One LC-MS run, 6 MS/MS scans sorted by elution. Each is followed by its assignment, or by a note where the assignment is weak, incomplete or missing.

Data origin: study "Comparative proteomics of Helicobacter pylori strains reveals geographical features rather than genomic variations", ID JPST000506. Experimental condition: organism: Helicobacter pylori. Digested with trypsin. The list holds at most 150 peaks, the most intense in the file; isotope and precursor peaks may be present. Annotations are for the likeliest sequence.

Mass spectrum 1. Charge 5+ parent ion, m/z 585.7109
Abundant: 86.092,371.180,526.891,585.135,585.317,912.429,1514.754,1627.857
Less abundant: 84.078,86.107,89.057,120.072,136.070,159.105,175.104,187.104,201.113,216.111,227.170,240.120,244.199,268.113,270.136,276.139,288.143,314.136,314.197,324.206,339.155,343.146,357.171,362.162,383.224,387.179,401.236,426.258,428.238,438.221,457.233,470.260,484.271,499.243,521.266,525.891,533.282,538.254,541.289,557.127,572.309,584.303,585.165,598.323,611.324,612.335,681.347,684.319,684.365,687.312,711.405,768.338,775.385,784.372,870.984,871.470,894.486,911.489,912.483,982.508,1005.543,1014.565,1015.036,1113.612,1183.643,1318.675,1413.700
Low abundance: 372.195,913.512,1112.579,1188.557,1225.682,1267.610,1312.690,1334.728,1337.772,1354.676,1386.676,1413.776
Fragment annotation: 912.483 = y7 | 1112.579 = y9 +TV | 1183.643 = y10 +A | 1312.690 = y11 +E | 438.221 = y11+++ | 1413.700 = y12 +T | 1514.754 = y13 +T | 1627.857 = y14 +L | 870.984 = y15++ +L | 1014.565 = y18++ +SSL | 541.289 = b5 | 612.335 = b6 +A | 711.405 = b7 +V | 894.486 = y7-H2O | 1005.543 = y18-H2O++
Top hit: IALQN[Deamidated]AVSVSSLLLTTEATVHEIKEEK (confidence 0.75); alternatively IALQ[Deamidated]NAVSVSSLLLTTEATVHEIKEEK (confidence 0.15)
Same sequence; the site is what is uncertain.
Observed mass: 2923.518 Da

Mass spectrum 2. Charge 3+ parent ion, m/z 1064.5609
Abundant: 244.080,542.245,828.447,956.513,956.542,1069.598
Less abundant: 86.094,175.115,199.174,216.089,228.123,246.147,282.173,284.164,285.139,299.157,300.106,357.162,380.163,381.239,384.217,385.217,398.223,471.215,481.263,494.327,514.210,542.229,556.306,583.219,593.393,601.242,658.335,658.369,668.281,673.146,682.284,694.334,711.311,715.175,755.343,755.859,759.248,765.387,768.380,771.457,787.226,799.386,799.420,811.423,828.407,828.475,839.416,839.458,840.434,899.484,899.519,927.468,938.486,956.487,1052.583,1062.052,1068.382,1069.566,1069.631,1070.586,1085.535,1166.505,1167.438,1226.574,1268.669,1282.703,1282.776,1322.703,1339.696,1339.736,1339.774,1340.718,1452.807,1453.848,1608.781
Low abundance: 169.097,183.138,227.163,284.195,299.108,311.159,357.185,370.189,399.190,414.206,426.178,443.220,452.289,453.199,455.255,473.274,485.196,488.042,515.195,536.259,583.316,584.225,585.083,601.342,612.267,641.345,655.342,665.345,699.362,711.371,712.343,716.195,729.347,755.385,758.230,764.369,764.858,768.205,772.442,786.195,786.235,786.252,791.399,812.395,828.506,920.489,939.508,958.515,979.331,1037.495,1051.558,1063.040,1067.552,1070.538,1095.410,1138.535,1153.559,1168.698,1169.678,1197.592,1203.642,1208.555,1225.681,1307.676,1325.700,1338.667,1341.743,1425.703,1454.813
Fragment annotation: 175.115 = y1 +R | 473.274 = y4 +NIA | 601.342 = y5 +Q | 658.369 = y6 +G | 771.457 = y7 +L | 828.475 = y8 +G | 899.519 = y9 +A | 956.513 = y10 +G | 1069.598 = y11 +L | 1282.703 = y13 +NV | 1339.736 = y14 +G | 1452.807 = y15 +L | 1325.700 = y27++ | 471.215 = b4 | 542.245 = b5 +A | 799.386 = b8 +SGL | 927.468 = b9 +K | 1226.574 = b12 +PSD | 764.369 = b15++ +VDS | 1062.052 = b21++ | 641.345 = y6-NH3 | 811.423 = y8-NH3 | 939.508 = y10-NH3 | 1052.583 = y11-NH3 | 1322.703 = y14-NH3 | 453.199 = b4-H2O | 612.267 = b6-NH3 | 1307.676 = b13-H2O | 712.343 = b14-NH3++ | 755.859 = b15-NH3++ | 1608.781 = b16-H2O | 443.220 = a4 | 899.484 = a9 | 284.195 = ILG internal | 514.210 = PSDVD internal | 601.242 = PSDVDS internal | 86.094 = imm. L/I
Top hit: [Carbamidomethyl]-DALNASGLKPSDVDSVILGNVLGAGLGQNIAR (confidence 0.30); alternatively D[Carbamidomethyl]ALNASGLKPSDVDSVILGNVLGAGLGQNIAR (confidence 0.05); alternatively something else (confidence 0.65)
Same sequence; the site is what is uncertain.
Observed mass: 3190.661 Da

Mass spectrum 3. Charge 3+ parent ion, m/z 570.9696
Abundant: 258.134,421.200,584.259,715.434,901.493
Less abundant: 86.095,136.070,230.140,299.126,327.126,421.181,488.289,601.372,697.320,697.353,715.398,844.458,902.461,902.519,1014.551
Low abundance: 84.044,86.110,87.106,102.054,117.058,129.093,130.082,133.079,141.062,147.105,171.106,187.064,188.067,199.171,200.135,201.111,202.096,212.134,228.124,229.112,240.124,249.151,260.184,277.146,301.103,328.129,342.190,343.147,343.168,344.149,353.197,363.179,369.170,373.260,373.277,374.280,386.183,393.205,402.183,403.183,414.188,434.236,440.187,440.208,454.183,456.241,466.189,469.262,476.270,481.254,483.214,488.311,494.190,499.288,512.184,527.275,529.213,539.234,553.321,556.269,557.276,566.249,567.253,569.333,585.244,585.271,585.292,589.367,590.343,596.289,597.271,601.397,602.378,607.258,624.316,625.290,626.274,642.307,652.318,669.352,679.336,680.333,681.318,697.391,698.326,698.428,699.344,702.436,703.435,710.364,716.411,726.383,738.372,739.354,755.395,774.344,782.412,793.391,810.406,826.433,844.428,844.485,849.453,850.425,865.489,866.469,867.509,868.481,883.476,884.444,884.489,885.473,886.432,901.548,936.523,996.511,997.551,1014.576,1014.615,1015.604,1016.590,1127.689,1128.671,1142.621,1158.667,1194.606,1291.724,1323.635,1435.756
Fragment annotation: 373.277 = y3 +LLK | 488.311 = y4 +D | 601.397 = y5 +L | 715.434 = y6 +N | 844.485 = y7 +E | 901.493 = y8 +G | 1014.576 = y9 +L | 421.200 = b3 +[Carbamidomethyl]-SIY | 584.259 = b4 +Y | 697.353 = b5 +L | 996.511 = b8 +LGE | 883.476 = y8-H2O | 884.489 = y8-NH3 | 997.551 = y9-NH3 | 499.288 = y9-NH3++ | 1435.756 = y12-H2O | 566.249 = b4-H2O | 679.336 = b5-H2O | 849.453 = b7-H2O | 393.205 = a3 | 456.241 = NLDL internal | 84.044 = imm. E-H2O | 86.095 = imm. L/I | 102.054 = imm. E | 374.280 = y3 isotope
Top hit: [Carbamidomethyl]-SIYYLLGENLDLLK (confidence 0.75); alternatively something else (confidence 0.25)
Observed mass: 1709.887 Da

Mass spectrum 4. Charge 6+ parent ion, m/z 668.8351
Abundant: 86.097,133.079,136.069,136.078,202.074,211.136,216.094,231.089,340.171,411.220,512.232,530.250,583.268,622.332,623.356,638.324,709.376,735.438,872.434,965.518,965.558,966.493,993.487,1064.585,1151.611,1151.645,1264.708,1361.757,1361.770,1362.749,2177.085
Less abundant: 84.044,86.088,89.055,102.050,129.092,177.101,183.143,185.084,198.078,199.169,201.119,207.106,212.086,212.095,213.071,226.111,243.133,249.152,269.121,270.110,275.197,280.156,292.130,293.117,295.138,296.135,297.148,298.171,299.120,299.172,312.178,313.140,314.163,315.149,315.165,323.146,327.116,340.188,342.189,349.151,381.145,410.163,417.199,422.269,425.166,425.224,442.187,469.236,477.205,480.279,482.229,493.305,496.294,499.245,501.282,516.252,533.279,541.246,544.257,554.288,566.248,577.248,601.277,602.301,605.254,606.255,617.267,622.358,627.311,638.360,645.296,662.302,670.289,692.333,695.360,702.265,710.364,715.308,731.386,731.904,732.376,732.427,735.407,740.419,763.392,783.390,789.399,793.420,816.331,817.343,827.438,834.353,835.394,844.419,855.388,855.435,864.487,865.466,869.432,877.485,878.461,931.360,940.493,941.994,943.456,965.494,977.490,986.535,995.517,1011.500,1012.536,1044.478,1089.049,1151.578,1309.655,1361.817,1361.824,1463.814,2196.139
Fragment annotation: no ion series assigned
Top hit: no confident match
Observed mass: 4006.967 Da

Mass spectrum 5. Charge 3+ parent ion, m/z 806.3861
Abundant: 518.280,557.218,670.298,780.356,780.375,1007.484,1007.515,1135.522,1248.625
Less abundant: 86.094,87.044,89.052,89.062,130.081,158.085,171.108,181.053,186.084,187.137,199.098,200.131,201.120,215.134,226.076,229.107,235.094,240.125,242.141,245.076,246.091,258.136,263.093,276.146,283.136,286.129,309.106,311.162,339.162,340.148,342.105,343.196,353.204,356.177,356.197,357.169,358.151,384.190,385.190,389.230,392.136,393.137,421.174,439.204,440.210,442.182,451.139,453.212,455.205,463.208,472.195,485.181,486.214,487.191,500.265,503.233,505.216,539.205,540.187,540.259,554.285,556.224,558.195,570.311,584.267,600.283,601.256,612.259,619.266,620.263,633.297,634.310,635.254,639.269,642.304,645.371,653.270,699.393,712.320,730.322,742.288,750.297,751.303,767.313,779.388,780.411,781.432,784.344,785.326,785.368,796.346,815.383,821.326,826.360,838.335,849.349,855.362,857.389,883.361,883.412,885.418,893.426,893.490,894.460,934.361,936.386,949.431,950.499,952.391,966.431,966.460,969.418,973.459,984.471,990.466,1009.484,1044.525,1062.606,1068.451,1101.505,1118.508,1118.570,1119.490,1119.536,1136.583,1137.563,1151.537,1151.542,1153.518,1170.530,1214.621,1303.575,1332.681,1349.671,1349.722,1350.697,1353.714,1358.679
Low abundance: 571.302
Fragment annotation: 276.146 = y2 +EK | 389.230 = y3 +I | 518.280 = y4 +E | 633.297 = y5 +N[Deamidated] | 780.375 = y6 +F | 1007.484 = y8 +NI | 1248.625 = y10 +LQ | 1349.671 = y11 +T | 186.084 = b2 +NA | 283.136 = b3 +P | 384.190 = b4 +T | 742.288 = b7 +NED | 855.362 = b8 +L | 969.418 = b9 +N | 258.136 = y2-H2O | 500.265 = y4-H2O | 990.466 = y8-NH3 | 1118.508 = y9-NH3 | 838.335 = b8-NH3 | 952.391 = b9-NH3 | 1151.537 = b11-H2O | 472.195 = NEDL internal | 670.298 = PTNEDL internal | 86.094 = imm. L/I
Top hit: NAPTNEDLNVTLQNIFN[Deamidated]EIEK (confidence 0.95)
Explained intensity: 23% | Observed mass: 2416.136 Da | Stretches of unproven order: N1-A2, N5-D7, L12-Q13, N14-I15, E20-K21

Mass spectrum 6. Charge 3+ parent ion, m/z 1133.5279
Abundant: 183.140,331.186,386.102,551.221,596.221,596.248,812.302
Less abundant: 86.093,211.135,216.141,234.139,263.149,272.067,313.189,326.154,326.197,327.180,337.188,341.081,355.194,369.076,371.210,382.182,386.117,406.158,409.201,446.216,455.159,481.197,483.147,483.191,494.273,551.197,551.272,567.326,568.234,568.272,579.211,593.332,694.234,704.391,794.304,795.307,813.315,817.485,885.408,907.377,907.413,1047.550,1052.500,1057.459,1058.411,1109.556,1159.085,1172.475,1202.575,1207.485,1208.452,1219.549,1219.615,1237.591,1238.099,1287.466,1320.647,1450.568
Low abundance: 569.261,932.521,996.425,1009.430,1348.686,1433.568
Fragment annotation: 446.216 = y4 | 885.408 = y7 +EYF | 1057.459 = y9 +GD | 1172.475 = y10 +D | 1052.500 = y19++ | 1237.591 = y23++ | 272.067 = b2 +C[Carbamidomethyl]Q[Ammonia-loss] | 386.117 = b3 +N | 596.248 = b5 +PI | 313.189 = y3-H2O | 794.304 = b7-H2O | 795.307 = b7-NH3 | 907.413 = b8-H2O | 1047.550 = b20-H2O++ | 1238.099 = y23++ isotope
Top hit: C[Carbamidomethyl]Q[Ammonia-loss]NPIDTLASVLPLISGVHLDDGDEYFDPSK (confidence 0.30); alternatively C[Carbamidomethyl]QN[Ammonia-loss]PIDTLASVLPLISGVHLDDGDEYFDPSK (confidence 0.10); alternatively something else (confidence 0.60)
Same sequence; the site is what is uncertain.
Observed mass: 3397.562 Da